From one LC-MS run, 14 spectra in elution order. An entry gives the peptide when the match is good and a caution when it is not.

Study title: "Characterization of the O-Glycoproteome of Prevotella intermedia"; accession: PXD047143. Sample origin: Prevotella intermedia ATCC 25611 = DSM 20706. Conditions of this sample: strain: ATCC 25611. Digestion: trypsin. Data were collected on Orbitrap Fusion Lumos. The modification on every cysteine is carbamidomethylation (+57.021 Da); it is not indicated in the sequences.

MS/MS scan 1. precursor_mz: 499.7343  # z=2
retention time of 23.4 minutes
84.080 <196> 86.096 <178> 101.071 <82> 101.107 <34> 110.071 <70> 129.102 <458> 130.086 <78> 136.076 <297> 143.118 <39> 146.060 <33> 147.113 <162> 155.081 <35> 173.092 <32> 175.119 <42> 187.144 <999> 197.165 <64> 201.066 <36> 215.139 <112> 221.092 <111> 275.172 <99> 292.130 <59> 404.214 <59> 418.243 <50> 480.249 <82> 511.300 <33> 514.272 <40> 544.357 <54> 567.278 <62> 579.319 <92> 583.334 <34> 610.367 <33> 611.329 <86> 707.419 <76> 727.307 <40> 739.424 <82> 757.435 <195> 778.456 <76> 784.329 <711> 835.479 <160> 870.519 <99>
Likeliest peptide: TIGCYEGAK, 0.99
Mass error: +0.2 ppm
Bonds covered: 6 of 8
Ions assigned: a2 = 187.144; y7 = 784.329; y1-H2O = 129.102; immonium Y = 136.076; immonium K-NH3 = 84.080; immonium L/I = 86.096; y1 = 147.113; b2 = 215.139; y3 = 275.172; y1-NH3 = 130.086; y5 = 567.278; y4 = 404.214; y6 = 727.307; immonium K = 101.107
Likely co-fragmented peptide: KLFVNHIK, charge 2, m/z 499.81; its peaks: y4 = 511.300; y5 = 610.367; b6 = 739.424; y6 = 757.435; y7 = 870.519

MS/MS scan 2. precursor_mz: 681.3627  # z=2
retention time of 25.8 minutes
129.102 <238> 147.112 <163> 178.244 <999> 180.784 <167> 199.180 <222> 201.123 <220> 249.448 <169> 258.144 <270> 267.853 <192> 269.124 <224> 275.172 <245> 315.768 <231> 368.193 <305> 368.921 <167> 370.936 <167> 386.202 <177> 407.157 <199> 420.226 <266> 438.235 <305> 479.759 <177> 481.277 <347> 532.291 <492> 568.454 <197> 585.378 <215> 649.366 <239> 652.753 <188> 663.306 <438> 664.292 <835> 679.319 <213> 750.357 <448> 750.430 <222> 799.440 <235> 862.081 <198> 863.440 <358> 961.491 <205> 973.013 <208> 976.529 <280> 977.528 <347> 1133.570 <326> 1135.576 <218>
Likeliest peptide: GGATVILAM(ox)GDGRK, 0.90
Mass error: -1.8 ppm
Bonds covered: 6 of 13
Ions assigned: y5 = 532.291; y7 = 750.357; y8 = 863.440; b6-H2O = 481.277; b5-H2O = 368.193; y9 = 976.529; precursor-CH4SO(2+) = 649.366; y1-H2O = 129.102; y8-CH4SO = 799.440; b4-H2O = 269.124; y6 = 679.319; b5 = 386.202; y9-H2O(2+) = 479.759; y1 = 147.112

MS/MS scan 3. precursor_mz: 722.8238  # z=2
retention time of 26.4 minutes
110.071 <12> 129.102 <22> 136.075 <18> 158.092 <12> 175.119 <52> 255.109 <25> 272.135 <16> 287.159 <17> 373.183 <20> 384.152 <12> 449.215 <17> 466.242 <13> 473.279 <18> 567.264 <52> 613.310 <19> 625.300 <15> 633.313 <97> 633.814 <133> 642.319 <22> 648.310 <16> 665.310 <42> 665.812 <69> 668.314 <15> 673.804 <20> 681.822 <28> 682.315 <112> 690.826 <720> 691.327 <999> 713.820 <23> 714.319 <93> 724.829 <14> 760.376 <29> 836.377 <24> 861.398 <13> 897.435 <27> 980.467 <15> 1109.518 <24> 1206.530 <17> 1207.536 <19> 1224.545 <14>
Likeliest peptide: DREM(ox)HFFYGAR, 0.90
Mass error: -1.6 ppm
Bonds covered: 7 of 10
Ions assigned: precursor-CH4SO(2+)+i = 691.327; precursor-CH4SO(2+) = 690.826; y10-CH4SO(2+)+i = 633.814; y10-CH4SO(2+) = 633.313; y1 = 175.119; y10(2+) = 665.310; y6 = 760.376; y7 = 897.435; b2-NH3 = 255.109; y9-CH4SO = 1109.518; precursor-H2O(2+) = 713.820; a3 = 373.183; y5 = 613.310; b10-CH4SO+i = 1207.536; immonium Y = 136.075; b10-CH4SO = 1206.530; b2 = 272.135; y8-CH4SO = 980.467; y4 = 466.242; y1-NH3 = 158.092; immonium H = 110.071; b3-NH3 = 384.152

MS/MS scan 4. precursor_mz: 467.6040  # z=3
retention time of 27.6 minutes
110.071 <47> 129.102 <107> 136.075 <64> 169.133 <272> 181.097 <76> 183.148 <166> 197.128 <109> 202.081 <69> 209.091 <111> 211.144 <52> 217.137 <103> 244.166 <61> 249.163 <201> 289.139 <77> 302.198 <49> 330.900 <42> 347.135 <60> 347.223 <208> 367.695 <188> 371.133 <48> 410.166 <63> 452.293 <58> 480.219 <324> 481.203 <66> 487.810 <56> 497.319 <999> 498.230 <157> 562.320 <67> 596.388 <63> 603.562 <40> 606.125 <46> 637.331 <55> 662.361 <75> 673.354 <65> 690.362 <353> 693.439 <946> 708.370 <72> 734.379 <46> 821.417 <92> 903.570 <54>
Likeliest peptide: QPSNAPIPVPKPR, 0.90
Mass error: -2.4 ppm
Bonds covered: 5 of 12
Ions assigned: y4 = 497.319; y6 = 693.439; b7-H2O = 690.362; b5-H2O = 480.219; PV-CO internal = 169.133; y6(2+) = 347.223; y4(2+) = 249.163; PI-CO internal = 183.148; b5 = 498.230; b2-NH3 = 209.091; PV internal = 197.128; b7 = 708.370; SN internal = 202.081; b5-NH3 = 481.203; b4-NH3 = 410.166; y5 = 596.388; y8(2+) = 452.293; y9(2+) = 487.810; y8 = 903.570; PI internal = 211.144

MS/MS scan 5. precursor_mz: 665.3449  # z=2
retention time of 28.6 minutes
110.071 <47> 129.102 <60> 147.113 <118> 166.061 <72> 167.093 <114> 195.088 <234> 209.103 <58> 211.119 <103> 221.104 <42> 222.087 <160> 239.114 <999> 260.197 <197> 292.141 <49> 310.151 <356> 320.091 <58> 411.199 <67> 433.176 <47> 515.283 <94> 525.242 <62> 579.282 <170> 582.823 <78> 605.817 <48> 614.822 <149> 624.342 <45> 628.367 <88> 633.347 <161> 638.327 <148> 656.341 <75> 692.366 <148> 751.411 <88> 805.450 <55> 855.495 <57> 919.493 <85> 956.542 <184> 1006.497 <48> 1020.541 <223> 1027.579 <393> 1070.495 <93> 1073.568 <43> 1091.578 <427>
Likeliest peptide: THATNILGM(ox)DIK, 0.99
Mass error: -0.4 ppm
Bonds covered: 9 of 11
Ions assigned: b2 = 239.114; y10 = 1091.578; y10-CH4SO = 1027.579; b3 = 310.151; y9 = 1020.541; y2 = 260.197; y9-CH4SO = 956.542; y5 = 579.282; precursor-CH4SO(2+) = 633.347; y11(2+) = 614.822; b6 = 638.327; y6 = 692.366; y1 = 147.113; a2 = 211.119; y5-CH4SO = 515.283; b10 = 1070.495; y6-CH4SO = 628.367; b7 = 751.411; y8 = 919.493; y11-CH4SO(2+) = 582.823; precursor-H2O(2+) = 656.341; b4 = 411.199; b5 = 525.242; y1-H2O = 129.102; GM(ox)D internal = 320.091; HA internal = 209.103; y8-CH4SO = 855.495; y7 = 805.450; b3-H2O = 292.141; y11-H2O(2+) = 605.817; b10-CH4SO = 1006.497; immonium H = 110.071; LGM(ox)D internal = 433.176; y10-H2O = 1073.568; b2-H2O = 221.104

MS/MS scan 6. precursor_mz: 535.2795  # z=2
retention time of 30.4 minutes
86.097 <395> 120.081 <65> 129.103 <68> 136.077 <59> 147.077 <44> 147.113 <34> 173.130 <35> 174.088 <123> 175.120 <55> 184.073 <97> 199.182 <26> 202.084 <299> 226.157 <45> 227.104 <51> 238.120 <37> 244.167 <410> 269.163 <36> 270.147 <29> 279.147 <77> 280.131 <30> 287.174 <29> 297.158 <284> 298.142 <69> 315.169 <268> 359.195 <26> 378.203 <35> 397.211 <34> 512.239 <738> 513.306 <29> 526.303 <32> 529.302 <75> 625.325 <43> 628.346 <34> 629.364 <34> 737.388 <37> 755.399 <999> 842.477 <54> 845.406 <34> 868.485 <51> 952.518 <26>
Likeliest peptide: NSIPEGLDPK, 0.99
Mass error: -0.6 ppm
Bonds covered: 6 of 9
Ions assigned: y7 = 755.399; PEGLD internal = 512.239; y2 = 244.167; immonium L/I = 86.097; b2 = 202.084; b3-H2O = 297.158; b3 = 315.169; a2 = 174.088; b2-H2O = 184.073; y5 = 529.302; b3-NH3 = 298.142; y1-H2O = 129.103; PE internal = 227.104; y8 = 868.485; y2-H2O = 226.157; y7-H2O = 737.388; y7(2+) = 378.203; IPEG internal = 397.211; y1 = 147.113; a3 = 287.174; y3 = 359.195

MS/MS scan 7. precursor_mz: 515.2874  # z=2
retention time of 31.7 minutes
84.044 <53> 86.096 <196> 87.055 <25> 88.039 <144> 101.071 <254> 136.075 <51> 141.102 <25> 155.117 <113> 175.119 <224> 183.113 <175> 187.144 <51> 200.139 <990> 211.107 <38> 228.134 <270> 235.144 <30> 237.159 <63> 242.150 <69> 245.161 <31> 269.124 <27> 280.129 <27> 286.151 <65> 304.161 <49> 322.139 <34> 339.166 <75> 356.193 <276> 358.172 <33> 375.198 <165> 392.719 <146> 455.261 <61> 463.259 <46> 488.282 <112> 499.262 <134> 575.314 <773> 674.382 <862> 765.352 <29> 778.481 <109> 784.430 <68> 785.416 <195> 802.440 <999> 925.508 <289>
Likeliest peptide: NLQVSLAER, 0.99
Mass error: -1.2 ppm
Bonds covered: 7 of 8
Ions assigned: y7 = 802.440; a2 = 200.139; y6 = 674.382; y5 = 575.314; b3 = 356.193; b2 = 228.134; immonium Q = 101.071; y1 = 175.119; immonium L/I = 86.096; y7-NH3 = 785.416; y3 = 375.198; y7-H2O(2+) = 392.719; y4 = 488.282; b3-NH3 = 339.166; LQ internal = 242.150; y7-H2O = 784.430; y2-H2O = 286.151; b4 = 455.261; immonium E-H2O = 84.044; y2 = 304.161; b2-NH3 = 211.107; y3-NH3 = 358.172; a1 = 87.055

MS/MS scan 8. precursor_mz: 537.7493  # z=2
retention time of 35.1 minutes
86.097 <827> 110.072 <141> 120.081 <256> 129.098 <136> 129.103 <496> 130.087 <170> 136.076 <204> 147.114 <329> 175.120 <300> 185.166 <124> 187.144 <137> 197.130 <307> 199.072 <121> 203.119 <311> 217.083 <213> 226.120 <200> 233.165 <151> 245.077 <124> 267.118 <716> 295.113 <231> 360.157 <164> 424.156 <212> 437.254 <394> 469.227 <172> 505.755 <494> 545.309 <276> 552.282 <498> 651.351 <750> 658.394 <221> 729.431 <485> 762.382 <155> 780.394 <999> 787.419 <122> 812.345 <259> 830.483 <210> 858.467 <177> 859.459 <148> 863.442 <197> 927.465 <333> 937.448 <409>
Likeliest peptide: M(ox)FEVDYVR, 0.99
Mass error: -1.1 ppm
Bonds covered: 6 of 7
Ions assigned: y6 = 780.394; y5 = 651.351; a2 = 267.118; y4 = 552.282; precursor-CH4SO(2+) = 505.755; y3 = 437.254; y7 = 927.465; y1 = 175.120; immonium F = 120.081; b2 = 295.113; b3 = 424.156; immonium Y = 136.076; b3-CH4SO = 360.157; y6-H2O = 762.382

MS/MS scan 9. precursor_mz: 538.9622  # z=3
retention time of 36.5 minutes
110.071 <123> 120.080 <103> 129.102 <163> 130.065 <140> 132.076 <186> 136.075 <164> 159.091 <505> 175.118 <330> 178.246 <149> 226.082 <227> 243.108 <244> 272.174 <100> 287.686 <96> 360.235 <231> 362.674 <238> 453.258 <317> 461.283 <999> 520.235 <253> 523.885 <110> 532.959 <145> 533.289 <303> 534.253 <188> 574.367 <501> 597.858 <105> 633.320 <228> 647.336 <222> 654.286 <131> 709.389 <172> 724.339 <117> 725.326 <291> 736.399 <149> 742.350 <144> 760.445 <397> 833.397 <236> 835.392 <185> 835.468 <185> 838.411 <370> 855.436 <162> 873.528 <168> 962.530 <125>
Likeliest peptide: QEYHLALWITGKR, 0.99
Mass error: -1.9 ppm
Bonds covered: 8 of 12
Ions assigned: y4 = 461.283; immonium W = 159.091; y5 = 574.367; y6 = 760.445; b7-NH3 = 838.411; y1 = 175.118; y11(3+) = 453.258; precursor-NH3(3+) = 533.289; b6-NH3 = 725.326; b6-H2O(2+) = 362.674; y3 = 360.235; y7 = 873.528; immonium Y = 136.075; b7 = 855.436; precursor-H2O(3+) = 532.959; b6 = 742.350; b5-NH3 = 654.286; immonium H = 110.071; b6-H2O = 724.339; y10(2+) = 597.858; y5(2+) = 287.686

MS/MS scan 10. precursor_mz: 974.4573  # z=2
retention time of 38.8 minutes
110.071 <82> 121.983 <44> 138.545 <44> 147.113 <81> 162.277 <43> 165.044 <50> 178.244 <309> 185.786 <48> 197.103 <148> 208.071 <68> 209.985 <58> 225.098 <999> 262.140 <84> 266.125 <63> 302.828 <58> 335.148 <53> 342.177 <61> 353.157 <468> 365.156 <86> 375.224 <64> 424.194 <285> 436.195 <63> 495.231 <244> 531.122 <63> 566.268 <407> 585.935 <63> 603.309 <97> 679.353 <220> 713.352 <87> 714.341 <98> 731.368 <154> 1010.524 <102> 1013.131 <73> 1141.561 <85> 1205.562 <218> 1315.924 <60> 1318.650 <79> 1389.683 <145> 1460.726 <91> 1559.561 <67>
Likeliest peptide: SHQAAAIM(ox)M(ox)MIQNNLDK, 0.50; alternatively SHQAAAIMM(ox)M(ox)IQNNLDK, 0.30; alternatively SHQAAAIM(ox)MM(ox)IQNNLDK, 0.20
Same sequence; the site is what is uncertain.
Ions assigned, assuming the first: b2 = 225.098; b3 = 353.157; b6 = 566.268; b4 = 424.194; b5 = 495.231; b7 = 679.353; y10-CH4SO = 1205.562; y6 = 731.368; a2 = 197.103; y12-CH4SO = 1389.683; y6-NH3 = 714.341; y5 = 603.309; y13-CH4SO = 1460.726; y6-H2O = 713.352; y2 = 262.140; immonium H = 110.071; y1 = 147.113; y11-CH4SO = 1318.650; y3 = 375.224; HQ internal = 266.125; NNL internal = 342.177; b3-H2O = 335.148

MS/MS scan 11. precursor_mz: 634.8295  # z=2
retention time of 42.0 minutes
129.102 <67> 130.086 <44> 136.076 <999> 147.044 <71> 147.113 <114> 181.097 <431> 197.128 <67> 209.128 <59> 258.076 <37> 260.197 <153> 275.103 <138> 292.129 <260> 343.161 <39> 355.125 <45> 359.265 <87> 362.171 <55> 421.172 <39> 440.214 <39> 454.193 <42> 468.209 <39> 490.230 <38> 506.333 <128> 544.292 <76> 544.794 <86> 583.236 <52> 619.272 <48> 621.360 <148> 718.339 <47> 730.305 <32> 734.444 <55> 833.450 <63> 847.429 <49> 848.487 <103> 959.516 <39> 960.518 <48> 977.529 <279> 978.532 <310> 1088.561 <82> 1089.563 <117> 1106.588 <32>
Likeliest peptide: YQENIDFVLK, 0.99
Mass error: -0.3 ppm
Bonds covered: 8 of 9
Ions assigned: immonium Y = 136.076; y8+i = 978.532; y8 = 977.529; b2 = 292.129; y2 = 260.197; y5 = 621.360; b2-NH3 = 275.103; y4 = 506.333; y1 = 147.113; y7 = 848.487; y3 = 359.265; y9-H2O(2+)+i = 544.794; y9-NH3 = 1088.561; y9-H2O(2+) = 544.292; y1-H2O = 129.102; y6 = 734.444; DFV internal = 362.171; y1-NH3 = 130.086; NID internal = 343.161; b3 = 421.172; y8-H2O = 959.516; NIDF internal = 490.230

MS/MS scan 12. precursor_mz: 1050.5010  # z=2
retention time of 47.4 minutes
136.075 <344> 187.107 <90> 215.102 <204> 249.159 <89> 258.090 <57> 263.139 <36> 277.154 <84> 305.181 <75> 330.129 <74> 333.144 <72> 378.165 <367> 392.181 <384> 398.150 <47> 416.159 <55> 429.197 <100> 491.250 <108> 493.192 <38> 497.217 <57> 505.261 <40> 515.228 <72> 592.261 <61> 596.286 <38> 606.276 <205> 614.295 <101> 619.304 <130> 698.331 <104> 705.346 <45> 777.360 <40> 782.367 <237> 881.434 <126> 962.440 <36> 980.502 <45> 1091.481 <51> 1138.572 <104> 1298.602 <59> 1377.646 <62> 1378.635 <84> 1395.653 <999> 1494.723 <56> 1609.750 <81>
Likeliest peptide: DVYIDVPCGTVVYNAETGK, 0.99
Mass error: -0.3 ppm
Bonds covered: 13 of 18
Ions assigned: y13 = 1395.653; YID internal = 392.181; b3 = 378.165; immonium Y = 136.075; y7 = 782.367; b5 = 606.276; b2 = 215.102; y6 = 619.304; y8 = 881.434; b4 = 491.250; y13(2+) = 698.331; y11 = 1138.572; PCGTVV internal = 614.295; a2 = 187.107; YI-CO internal = 249.159; YI internal = 277.154; y13-NH3 = 1378.635; y15 = 1609.750; y3 = 305.181; PCGTV internal = 515.228; y13-H2O = 1377.646; y12 = 1298.602; PC internal = 258.090; y14 = 1494.723; PCGT internal = 416.159; b6 = 705.346; y9 = 980.502; y5 = 505.261; VY internal = 263.139

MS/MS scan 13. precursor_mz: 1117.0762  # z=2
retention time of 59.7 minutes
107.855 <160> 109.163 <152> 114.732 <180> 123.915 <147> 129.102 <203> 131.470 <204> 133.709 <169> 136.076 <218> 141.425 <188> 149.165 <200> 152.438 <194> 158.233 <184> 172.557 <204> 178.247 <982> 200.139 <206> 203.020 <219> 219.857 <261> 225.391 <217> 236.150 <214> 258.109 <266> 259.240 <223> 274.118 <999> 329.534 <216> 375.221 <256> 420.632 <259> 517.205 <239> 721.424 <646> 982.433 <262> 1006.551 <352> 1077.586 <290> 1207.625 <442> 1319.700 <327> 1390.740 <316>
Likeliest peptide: SWVNINEALEADAVIQGYIK, 0.90
Mass error: -2.1 ppm
Bonds covered: 6 of 19
Ions assigned: b2 = 274.118; y6 = 721.424; y9 = 1006.551; y12 = 1319.700; y13 = 1390.740; y10 = 1077.586; ADA internal = 258.109; immonium Y = 136.076; y1-H2O = 129.102

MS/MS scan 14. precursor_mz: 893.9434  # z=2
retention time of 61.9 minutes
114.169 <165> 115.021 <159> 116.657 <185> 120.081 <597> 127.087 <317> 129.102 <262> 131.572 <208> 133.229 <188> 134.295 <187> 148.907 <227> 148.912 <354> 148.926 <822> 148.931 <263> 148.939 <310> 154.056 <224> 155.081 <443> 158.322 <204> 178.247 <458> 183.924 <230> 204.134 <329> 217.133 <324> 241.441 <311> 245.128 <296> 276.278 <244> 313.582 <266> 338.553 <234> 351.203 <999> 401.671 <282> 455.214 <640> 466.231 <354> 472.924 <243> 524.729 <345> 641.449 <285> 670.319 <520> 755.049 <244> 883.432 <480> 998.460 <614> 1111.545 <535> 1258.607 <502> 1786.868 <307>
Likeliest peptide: GPFNLFLDGGVGFDFGK, 0.99
Mass error: -0.2 ppm
Bonds covered: 9 of 16
Ions assigned: y3 = 351.203; y10 = 998.460; immonium F = 120.081; y11 = 1111.545; y6 = 670.319; y12 = 1258.607; y9 = 883.432; b2 = 155.081; y4 = 466.231; y2 = 204.134; PF-CO internal = 217.133; a2 = 127.087; PF internal = 245.128; y1-H2O = 129.102